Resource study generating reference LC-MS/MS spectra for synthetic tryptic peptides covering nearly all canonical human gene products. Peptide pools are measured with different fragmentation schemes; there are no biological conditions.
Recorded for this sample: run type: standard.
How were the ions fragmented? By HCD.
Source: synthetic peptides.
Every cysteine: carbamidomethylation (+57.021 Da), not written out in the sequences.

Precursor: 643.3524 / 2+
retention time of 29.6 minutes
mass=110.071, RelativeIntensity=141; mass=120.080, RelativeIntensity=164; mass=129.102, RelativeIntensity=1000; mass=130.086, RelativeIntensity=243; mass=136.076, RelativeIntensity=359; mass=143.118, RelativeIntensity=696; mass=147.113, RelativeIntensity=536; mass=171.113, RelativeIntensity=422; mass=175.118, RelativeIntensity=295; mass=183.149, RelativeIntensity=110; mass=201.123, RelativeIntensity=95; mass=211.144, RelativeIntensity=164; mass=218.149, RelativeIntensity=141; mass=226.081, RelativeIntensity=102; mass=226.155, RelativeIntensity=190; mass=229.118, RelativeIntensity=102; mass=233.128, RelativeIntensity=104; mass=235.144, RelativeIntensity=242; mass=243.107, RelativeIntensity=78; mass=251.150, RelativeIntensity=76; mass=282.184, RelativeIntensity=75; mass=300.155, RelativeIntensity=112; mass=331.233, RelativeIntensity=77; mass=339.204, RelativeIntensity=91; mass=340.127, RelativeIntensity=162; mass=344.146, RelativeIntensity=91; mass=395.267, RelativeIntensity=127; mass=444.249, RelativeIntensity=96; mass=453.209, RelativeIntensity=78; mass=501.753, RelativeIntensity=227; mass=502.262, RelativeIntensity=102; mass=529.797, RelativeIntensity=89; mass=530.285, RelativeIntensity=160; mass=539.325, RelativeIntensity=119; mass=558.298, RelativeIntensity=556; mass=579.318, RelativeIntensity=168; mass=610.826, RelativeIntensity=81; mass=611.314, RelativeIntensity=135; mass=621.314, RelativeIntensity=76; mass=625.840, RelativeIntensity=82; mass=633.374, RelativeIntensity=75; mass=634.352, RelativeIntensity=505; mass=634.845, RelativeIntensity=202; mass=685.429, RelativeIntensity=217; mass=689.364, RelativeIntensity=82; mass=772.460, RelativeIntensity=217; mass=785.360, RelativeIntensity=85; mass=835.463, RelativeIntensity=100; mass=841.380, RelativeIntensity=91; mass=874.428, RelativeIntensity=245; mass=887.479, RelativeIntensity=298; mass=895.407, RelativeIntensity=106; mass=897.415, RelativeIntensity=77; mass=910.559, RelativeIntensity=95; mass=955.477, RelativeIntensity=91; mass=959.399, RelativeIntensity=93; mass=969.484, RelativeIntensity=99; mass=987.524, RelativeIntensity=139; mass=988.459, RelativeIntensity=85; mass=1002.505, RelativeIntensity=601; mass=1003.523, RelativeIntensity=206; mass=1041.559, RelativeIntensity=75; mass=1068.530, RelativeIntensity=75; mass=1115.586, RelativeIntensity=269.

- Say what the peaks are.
  129.102 (y1-H2O) | 143.118 (a2) | 1002.505 (y9) | 558.298 (y10^2) | 147.113 (y1) | 634.352 (prec-H2O^2) | 171.113 (b2) | 887.479 (y8) | 1115.586 (y10) | 130.086 (y1-NH3) | 501.753 (y9^2) | 772.460 (y7) | 685.429 (y6) | 634.845 (prec-NH3^2) | 226.155 (internal PK) | 218.149 (y2) | 229.118 (internal LD) | 444.249 (y8^2) | 201.123 (y2-NH3) | 344.146 (internal LDD) | 955.477 (b9) | 331.233 (y3)

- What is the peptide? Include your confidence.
  GILDDSPKEIAK 99%

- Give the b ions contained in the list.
  b2 and b9.

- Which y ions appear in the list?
  y1, y2, y3, y6, y7, y8, y9 and y10.

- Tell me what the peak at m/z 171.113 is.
  The ion b2 gives the peak at m/z 171.113; it corresponds to the first 2 residues (GI), charge 1+.